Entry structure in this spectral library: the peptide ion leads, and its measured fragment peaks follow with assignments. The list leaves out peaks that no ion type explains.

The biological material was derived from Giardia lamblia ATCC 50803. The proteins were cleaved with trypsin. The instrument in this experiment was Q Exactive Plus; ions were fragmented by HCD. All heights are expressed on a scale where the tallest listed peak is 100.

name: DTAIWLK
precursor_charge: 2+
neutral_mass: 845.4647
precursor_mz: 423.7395
m_z:74.061, i:9, id:imm T
m_z:84.081, i:38, id:imm K-NH3
m_z:86.097, i:100, id:imm L/I
m_z:88.040, i:14, id:a1
m_z:129.102, i:24, id:y1-H2O
m_z:130.086, i:9, id:y1-NH3
m_z:147.113, i:24, id:y1
m_z:159.092, i:11, id:imm W
m_z:189.087, i:28, id:a2
m_z:199.071, i:13, id:b2-H2O
m_z:217.082, i:11, id:b2
m_z:260.197, i:11, id:y2
m_z:270.108, i:7, id:b3-H2O
m_z:300.172, i:6, id:internal IW
m_z:371.205, i:7, id:internal AIW
m_z:559.358, i:13, id:y4
m_z:630.396, i:13, id:y5
Match probability: 90%

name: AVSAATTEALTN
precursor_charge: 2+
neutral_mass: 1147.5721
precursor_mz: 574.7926
m_z:84.045, i:13, id:imm E-H2O
m_z:86.097, i:100, id:imm L/I
m_z:87.056, i:20, id:imm N
m_z:133.061, i:93, id:y1
m_z:143.118, i:63, id:a2
m_z:159.076, i:8, id:internal SA
m_z:171.113, i:35, id:b2
m_z:215.139, i:18, id:internal LT
m_z:216.098, i:10, id:y2-H2O
m_z:217.082, i:20, id:y2-NH3
m_z:230.113, i:21, id:internal SAA
m_z:234.108, i:61, id:y2
m_z:240.134, i:9, id:b3-H2O
m_z:258.144, i:8, id:b3
m_z:302.132, i:7, id:internal TEA
m_z:311.171, i:8, id:b4-H2O
m_z:329.183, i:9, id:b4
m_z:331.161, i:10, id:internal SAAT
m_z:400.219, i:10, id:b5
Match probability: 99%

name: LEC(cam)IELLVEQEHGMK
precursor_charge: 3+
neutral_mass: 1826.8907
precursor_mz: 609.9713
m_z:129.102, i:21, id:y1-H2O
m_z:130.086, i:10, id:y1-NH3
m_z:133.043, i:26, id:imm C(cam)
m_z:147.113, i:16, id:y1
m_z:215.139, i:100, id:a2
m_z:243.134, i:63, id:b2
m_z:246.127, i:57, id:internal C(cam)I-CO
m_z:274.122, i:25, id:internal C(cam)I
m_z:290.081, i:11, id:internal EC(cam)
m_z:335.175, i:15, id:y3
m_z:356.219, i:15, id:internal IEL
m_z:385.155, i:12, id:b3-H2O
m_z:403.164, i:57, id:b3
m_z:472.234, i:20, id:y4
m_z:516.248, i:24, id:b4
m_z:645.287, i:10, id:b5
m_z:656.837, i:9, id:y11^2
m_z:729.331, i:19, id:y6
m_z:793.394, i:10, id:y13^2
m_z:840.363, i:11, id:y7-H2O
m_z:858.378, i:53, id:y7
m_z:957.445, i:56, id:y8
m_z:1070.533, i:34, id:y9
m_z:1183.619, i:19, id:y10
m_z:1312.656, i:25, id:y11
Match probability: 99%